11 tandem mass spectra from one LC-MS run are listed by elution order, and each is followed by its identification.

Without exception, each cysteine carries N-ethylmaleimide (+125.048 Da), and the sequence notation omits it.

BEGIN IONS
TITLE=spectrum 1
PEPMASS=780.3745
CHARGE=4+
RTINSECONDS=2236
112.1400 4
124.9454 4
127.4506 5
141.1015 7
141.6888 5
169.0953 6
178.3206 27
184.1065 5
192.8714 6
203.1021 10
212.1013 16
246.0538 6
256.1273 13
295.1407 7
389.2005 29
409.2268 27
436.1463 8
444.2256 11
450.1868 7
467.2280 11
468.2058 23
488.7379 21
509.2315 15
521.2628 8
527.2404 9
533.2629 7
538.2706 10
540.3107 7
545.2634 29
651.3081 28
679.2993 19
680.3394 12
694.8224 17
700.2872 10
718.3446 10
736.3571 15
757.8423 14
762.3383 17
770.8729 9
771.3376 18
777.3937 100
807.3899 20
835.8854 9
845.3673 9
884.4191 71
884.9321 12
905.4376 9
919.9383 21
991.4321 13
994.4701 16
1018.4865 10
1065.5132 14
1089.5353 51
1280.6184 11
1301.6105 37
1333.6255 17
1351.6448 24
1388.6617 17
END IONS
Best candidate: TTSGPTPPPSAASQAPNPASPDPSQPAAEPHR - 0.90
Bonds covered: 14 of 31
Fragment matches: y3 409.23, y4 538.27, y6 680.34, y7 777.39, y7²⁺ 389.20, y10 1089.54, y12 1301.61, y12²⁺ 651.31, y13 1388.66, y13²⁺ 694.82, y16²⁺ 835.89, y17²⁺ 884.42, y18²⁺ 919.94, b2 203.10, b6 545.26, b11 994.47, b12 1065.51, b14 1280.62, b15 1351.64, y8-H2O²⁺ 444.23, y20-H2O²⁺ 1018.49, b6-H2O 527.24, b10-H2O 905.44, b15-H2O 1333.63, AP-CO internal 141.10, AP internal 169.10, PN-CO internal 184.11, PN internal 212.10, GPT internal 256.13, PASPD internal 468.21

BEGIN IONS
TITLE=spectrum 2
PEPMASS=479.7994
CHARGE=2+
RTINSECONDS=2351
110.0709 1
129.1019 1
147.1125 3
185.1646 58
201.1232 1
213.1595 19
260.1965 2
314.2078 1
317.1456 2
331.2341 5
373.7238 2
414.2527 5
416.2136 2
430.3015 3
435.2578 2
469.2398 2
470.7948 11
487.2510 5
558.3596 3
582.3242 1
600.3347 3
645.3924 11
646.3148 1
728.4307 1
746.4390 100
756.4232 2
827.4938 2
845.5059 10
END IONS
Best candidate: LVTSQVALK - 0.99
Bonds covered: 8 of 8
Fragment matches: y1 147.11, y2 260.20, y3 331.23, y4 430.30, y5 558.36, y6 645.39, y7 746.44, y7²⁺ 373.72, y8 845.51, b2 213.16, b3 314.21, y1-H2O 129.10, y7-H2O 728.43, y8-H2O 827.49, y8-H2O²⁺ 414.25, a2 185.16, precursor-H2O²⁺ 470.79, VT internal 201.12, TSQ internal 317.15, VTSQ internal 416.21

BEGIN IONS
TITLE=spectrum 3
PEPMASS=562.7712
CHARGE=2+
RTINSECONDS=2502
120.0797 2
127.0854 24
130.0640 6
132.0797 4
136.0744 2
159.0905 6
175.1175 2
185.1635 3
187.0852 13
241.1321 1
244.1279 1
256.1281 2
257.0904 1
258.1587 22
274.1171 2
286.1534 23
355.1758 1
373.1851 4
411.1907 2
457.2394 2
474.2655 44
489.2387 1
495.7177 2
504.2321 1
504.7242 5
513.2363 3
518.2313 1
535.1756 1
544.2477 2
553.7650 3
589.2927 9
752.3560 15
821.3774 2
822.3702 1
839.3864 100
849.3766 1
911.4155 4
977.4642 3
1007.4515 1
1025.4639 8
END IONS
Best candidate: VWSYDPTTR - 0.99
Bonds covered: 7 of 8
Fragment matches: y1 175.12, y4 474.27, y5 589.29, y6 752.36, y7 839.39, y8 1025.46, y8²⁺ 513.24, b2 286.15, b3 373.19, b7 849.38, y4-NH3 457.24, y7-H2O 821.38, y7-H2O²⁺ 411.19, y8-H2O 1007.45, y8-H2O²⁺ 504.23, y8-NH3²⁺ 504.72, b3-H2O 355.18, a2 258.16, precursor-H2O²⁺ 553.77, WS internal 274.12, immonium Y 136.07, immonium W 159.09

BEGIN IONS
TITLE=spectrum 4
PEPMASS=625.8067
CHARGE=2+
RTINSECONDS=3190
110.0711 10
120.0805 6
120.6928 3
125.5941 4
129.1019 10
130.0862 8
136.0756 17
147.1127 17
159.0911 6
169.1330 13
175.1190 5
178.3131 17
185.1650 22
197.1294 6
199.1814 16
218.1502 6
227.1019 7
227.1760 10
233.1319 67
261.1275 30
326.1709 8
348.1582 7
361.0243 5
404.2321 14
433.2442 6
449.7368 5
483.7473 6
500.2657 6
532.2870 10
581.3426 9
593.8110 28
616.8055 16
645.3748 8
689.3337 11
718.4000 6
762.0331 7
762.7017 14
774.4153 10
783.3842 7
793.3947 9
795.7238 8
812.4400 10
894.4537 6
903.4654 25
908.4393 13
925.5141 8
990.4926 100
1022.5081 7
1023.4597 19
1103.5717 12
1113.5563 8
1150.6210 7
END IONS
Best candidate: M[Oxidation]LSEELQWAK - 0.99
Bonds covered: 9 of 9
Fragment matches: y1 147.11, y2 218.15, y3 404.23, y4 532.29, y5 645.37, y6 774.42, y7 903.47, y8 990.49, y9 1103.57, b2 261.13, b3 348.16, y1-H2O 129.10, y1-NH3 130.09, b2-CH4SO 197.13, b7-CH4SO 783.38, a2 233.13, precursor-CH4SO²⁺ 593.81, precursor-H2O²⁺ 616.81, immonium W 159.09

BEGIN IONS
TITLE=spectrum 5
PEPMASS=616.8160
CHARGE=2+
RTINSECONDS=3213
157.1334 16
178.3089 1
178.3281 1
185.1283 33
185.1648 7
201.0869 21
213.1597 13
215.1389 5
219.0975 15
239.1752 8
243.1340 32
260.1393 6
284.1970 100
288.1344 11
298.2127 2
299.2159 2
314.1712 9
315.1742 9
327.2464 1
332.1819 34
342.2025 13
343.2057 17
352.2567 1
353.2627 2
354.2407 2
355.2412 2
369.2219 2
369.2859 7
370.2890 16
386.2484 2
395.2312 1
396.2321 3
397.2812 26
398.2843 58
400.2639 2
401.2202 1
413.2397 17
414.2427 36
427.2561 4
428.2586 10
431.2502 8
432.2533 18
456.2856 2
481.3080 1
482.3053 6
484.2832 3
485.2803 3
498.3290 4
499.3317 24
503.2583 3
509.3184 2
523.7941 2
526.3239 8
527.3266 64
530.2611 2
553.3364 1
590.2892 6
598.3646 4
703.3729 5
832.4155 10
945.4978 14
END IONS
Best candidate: TWIEISGSSPR - 0.90
Bonds covered: 5 of 10
Fragment matches: y5 503.26, y6 590.29, y7 703.37, y8 832.42, y9 945.50, b2 288.13, b3 401.22, b4 530.26, a2 260.14

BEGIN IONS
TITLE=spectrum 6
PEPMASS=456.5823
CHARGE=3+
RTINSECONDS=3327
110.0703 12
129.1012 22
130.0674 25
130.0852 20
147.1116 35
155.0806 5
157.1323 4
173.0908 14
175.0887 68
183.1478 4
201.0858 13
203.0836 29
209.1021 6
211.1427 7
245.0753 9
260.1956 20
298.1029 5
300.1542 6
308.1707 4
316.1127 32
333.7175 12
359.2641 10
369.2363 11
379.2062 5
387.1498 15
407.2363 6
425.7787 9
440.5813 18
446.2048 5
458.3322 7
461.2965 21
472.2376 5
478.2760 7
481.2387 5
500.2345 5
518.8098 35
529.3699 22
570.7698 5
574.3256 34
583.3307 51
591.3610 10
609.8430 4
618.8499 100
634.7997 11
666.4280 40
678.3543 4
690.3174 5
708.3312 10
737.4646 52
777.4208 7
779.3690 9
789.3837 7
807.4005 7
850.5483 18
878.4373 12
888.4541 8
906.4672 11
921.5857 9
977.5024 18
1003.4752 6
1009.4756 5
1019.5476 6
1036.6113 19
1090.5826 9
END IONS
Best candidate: MAEDALAHAVVLK - 0.99
Bonds covered: 12 of 12
Fragment matches: y1 147.11, y2 260.20, y3 359.26, y4 458.33, y5 529.37, y6 666.43, y6²⁺ 333.72, y7 737.46, y7²⁺ 369.24, y8 850.55, y8²⁺ 425.78, y9 921.59, y9²⁺ 461.30, y10 1036.61, y10²⁺ 518.81, y11²⁺ 583.33, y12²⁺ 618.85, b2 203.08, b10 1009.48, y1-H2O 129.10, y1-NH3 130.09, y11-H2O²⁺ 574.33, y12-H2O²⁺ 609.84, a2 175.09, AE-CO internal 173.09, AE internal 201.09, AH internal 209.10, ED internal 245.08, AED-H2O internal 298.10, DAL internal 300.15, HAV internal 308.17, AED internal 316.11, AHAV internal 379.21, AEDA internal 387.15, HAVV internal 407.24, immonium H 110.07

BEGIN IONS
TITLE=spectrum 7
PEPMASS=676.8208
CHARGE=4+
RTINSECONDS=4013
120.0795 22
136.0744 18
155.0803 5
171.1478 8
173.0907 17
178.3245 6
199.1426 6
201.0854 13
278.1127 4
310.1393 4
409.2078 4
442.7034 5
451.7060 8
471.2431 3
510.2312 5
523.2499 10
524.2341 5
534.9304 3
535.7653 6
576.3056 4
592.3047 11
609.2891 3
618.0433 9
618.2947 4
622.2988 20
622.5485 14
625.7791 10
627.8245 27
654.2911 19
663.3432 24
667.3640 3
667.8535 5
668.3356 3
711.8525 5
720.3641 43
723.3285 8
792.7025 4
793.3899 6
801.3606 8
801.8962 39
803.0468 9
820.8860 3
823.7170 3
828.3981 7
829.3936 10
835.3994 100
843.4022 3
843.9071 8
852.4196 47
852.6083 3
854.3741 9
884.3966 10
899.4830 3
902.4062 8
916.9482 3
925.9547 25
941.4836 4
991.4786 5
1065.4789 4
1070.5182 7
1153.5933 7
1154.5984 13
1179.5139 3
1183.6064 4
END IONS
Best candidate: AEPPDVNMFTYNAAIELHDGRTDK - 0.99
Bonds covered: 15 of 23
Fragment matches: y5 576.31, y7 828.40, y8 941.48, y8²⁺ 471.24, y9 1070.52, y9²⁺ 535.77, y10 1183.61, y10²⁺ 592.30, y11²⁺ 627.82, y12²⁺ 663.34, y13²⁺ 720.36, y14²⁺ 801.90, y14³⁺ 534.93, y15²⁺ 852.42, y16²⁺ 925.95, y17²⁺ 991.48, y21³⁺ 803.05, y22³⁺ 835.40, b2 201.09, b6 609.29, b7 723.33, b8 854.37, y13-NH3²⁺ 711.85, y14-NH3²⁺ 793.39, y15-H2O²⁺ 843.40, y15-NH3²⁺ 843.91, y16-H2O²⁺ 916.95, a2 173.09, YN internal 278.11, PPD internal 310.14, PPDV internal 409.21, PPDVN internal 523.25, PPDVNM internal 654.29, immonium F 120.08, immonium Y 136.07

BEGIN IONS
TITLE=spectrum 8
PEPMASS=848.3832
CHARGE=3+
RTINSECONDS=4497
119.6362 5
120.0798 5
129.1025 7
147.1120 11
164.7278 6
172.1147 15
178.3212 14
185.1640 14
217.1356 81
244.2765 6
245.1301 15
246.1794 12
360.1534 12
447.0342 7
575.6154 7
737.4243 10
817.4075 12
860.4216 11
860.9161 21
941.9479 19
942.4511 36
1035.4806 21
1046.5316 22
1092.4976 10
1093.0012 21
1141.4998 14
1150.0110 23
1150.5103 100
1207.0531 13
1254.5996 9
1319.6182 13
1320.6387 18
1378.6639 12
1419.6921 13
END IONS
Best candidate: MLDDGEYSDVVSWGHDGSTFVVK - 0.90
Bonds covered: 9 of 22
Fragment matches: y1 147.11, y2 246.18, y7 737.42, y10 1046.53, y12 1319.62, y16²⁺ 860.42, y17²⁺ 941.95, y20²⁺ 1092.50, y21²⁺ 1150.01, b2 245.13, b3 360.15, y1-H2O 129.10, y21-NH3²⁺ 1141.50, a2 217.14, immonium F 120.08, y16²⁺ iso1 860.92, y17²⁺ iso1 942.45, y20²⁺ iso1 1093.00

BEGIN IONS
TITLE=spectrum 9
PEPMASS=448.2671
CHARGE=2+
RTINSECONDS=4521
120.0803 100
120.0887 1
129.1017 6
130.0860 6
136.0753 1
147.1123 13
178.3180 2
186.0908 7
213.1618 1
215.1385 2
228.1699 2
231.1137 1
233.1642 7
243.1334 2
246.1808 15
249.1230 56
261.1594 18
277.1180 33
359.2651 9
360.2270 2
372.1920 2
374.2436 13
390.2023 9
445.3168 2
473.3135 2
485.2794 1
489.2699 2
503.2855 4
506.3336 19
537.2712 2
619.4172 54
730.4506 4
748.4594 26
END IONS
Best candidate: FEIFLVK - 0.99
Bonds covered: 6 of 6
Fragment matches: y1 147.11, y2 246.18, y3 359.27, y4 506.33, y5 619.42, y6 748.46, b2 277.12, b3 390.20, b4 537.27, y1-H2O 129.10, y1-NH3 130.09, y2-H2O 228.17, y6-H2O 730.45, b3-H2O 372.19, a2 249.12, EI-CO internal 215.14, IF-CO internal 233.16, EI internal 243.13, IF internal 261.16, FLV internal 360.23, IFL internal 374.24, IFLV internal 473.31, EIFL internal 503.29, immonium F 120.08

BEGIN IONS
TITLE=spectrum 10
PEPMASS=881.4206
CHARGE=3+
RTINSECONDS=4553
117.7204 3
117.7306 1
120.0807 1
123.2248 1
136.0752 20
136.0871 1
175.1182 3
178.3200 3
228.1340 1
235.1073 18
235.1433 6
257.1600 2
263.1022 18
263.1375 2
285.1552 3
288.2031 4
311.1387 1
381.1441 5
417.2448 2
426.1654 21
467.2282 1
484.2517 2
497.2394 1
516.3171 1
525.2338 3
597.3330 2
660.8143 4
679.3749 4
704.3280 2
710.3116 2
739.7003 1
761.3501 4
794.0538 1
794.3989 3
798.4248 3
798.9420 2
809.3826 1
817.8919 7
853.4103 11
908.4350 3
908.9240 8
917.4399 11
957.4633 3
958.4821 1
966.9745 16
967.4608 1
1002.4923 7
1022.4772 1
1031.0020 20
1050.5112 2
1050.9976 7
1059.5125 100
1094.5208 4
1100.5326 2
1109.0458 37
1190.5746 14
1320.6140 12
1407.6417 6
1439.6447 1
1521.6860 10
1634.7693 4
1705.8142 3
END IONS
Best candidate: DFYVGGAVQAINSPEHYDYVELR - 0.99
Bonds covered: 20 of 22
Fragment matches: y1 175.12, y2 288.20, y3 417.24, y4 516.32, y5 679.37, y6 794.40, y7 957.46, y8 1094.52, y10 1320.61, y10²⁺ 660.81, y11 1407.64, y11²⁺ 704.33, y12 1521.69, y12²⁺ 761.35, y13 1634.77, y13²⁺ 817.89, y14 1705.81, y14²⁺ 853.41, y15²⁺ 917.44, y16²⁺ 966.97, y17²⁺ 1002.49, y18²⁺ 1031.00, y19²⁺ 1059.51, y20²⁺ 1109.05, y20³⁺ 739.70, y21²⁺ 1190.57, y21³⁺ 794.05, b2 263.10, b3 426.17, b4 525.23, b7 710.31, b8 809.38, y15-H2O²⁺ 908.44, y15-NH3²⁺ 908.92, y19-H2O²⁺ 1050.51, y19-NH3²⁺ 1051.00, y20-NH3²⁺ 1100.53, a2 235.11, a4 497.24, VQ internal 228.13, YV-CO internal 235.14, YV internal 263.14, VGGA internal 285.16, FY internal 311.14, FYVG internal 467.23, immonium F 120.08, immonium Y 136.08

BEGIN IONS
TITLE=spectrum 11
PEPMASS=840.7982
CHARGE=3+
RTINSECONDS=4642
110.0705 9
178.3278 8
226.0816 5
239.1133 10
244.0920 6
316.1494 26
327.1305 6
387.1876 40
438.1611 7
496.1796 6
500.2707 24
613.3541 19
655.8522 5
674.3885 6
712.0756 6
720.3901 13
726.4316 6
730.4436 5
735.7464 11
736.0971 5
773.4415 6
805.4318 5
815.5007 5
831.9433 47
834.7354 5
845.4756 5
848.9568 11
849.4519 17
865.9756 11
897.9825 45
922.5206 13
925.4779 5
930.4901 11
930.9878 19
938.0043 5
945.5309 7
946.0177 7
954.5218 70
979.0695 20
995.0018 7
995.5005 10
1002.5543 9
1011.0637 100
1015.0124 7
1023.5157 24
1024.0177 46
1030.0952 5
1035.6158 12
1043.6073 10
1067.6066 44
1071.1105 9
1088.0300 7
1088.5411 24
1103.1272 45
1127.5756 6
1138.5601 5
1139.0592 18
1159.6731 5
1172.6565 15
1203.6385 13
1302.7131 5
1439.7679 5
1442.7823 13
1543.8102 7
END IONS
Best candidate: SDIAILLINQHVAEM[Oxidation]IRPTIEK - 0.90
Bonds covered: 9 of 21
Fragment matches: y10 1203.64, y11 1302.71, y12 1439.77, y12²⁺ 720.39, y15²⁺ 897.98, y16²⁺ 954.52, y17²⁺ 1011.06, y18²⁺ 1067.61, y19²⁺ 1103.13, y20²⁺ 1159.67, b3 316.15, b4 387.19, b5 500.27, b6 613.35, b7 726.43, y15-CH4SO²⁺ 865.98, y16-CH4SO²⁺ 922.52, y16-NH3²⁺ 946.02, y17-CH4SO²⁺ 979.07, y17-NH3²⁺ 1002.55, immonium H 110.07

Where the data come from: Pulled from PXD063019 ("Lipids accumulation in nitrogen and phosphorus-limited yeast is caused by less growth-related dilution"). Organisms in this study: Yarrowia lipolytica and Rhodotorula toruloides. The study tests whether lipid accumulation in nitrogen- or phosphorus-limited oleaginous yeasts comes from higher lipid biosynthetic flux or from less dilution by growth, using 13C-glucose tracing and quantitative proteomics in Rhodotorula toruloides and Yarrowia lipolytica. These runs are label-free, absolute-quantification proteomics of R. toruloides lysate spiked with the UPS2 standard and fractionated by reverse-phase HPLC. Sample details: strain: IFO0880; material: cells; method: label-free data-dependent acquisition, Orbitrap Fusion Lumos. Proteins were proteolysed with trypsin. Precursor fragmentation: HCD.